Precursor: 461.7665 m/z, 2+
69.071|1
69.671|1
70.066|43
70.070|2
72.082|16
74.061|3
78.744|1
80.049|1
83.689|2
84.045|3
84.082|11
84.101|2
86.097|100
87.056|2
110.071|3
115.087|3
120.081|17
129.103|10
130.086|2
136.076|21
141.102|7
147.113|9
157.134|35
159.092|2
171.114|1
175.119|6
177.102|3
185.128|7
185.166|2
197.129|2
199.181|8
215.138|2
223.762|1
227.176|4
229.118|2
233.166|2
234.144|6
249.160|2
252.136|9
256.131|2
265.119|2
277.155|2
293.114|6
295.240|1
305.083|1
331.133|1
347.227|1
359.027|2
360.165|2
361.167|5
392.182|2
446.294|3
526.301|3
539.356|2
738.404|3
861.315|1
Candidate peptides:
* ALYEVISK 95%
Modifications: none
Chemical formula: C43H71N9O13
Explained intensity: 62%
Cleavages seen: 5 of 7
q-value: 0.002
Measured neutral mass: 921.518 Da
Fragment ions:
86.097: L/I immonium
157.134: a2
136.076: Y immonium
72.082: V immonium
84.082: K-NH3 immonium
129.103: y1-H2O
147.113: y1
185.128: b2
234.144: y2
293.114: internal YE
446.294: y4
738.404: y6
84.045: E-H2O immonium
392.182: internal YEV
215.138: y4-NH3++
130.086: y1-NH3
249.160: internal LY-CO
229.118: internal EV
277.155: internal LY
265.119: internal YE-CO
347.227: y3

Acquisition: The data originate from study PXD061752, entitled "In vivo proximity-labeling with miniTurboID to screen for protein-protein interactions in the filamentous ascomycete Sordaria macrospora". The sample originates from Sordaria macrospora. Conditions of this sample: material: mycelium, biotin affinity-enriched proteins; medium: Biomalt maize medium. The digest was prepared with trypsin. Instrument used: Q Exactive HF. Where isotope peaks gave a fragment's charge, it was converted to its singly charged m/z.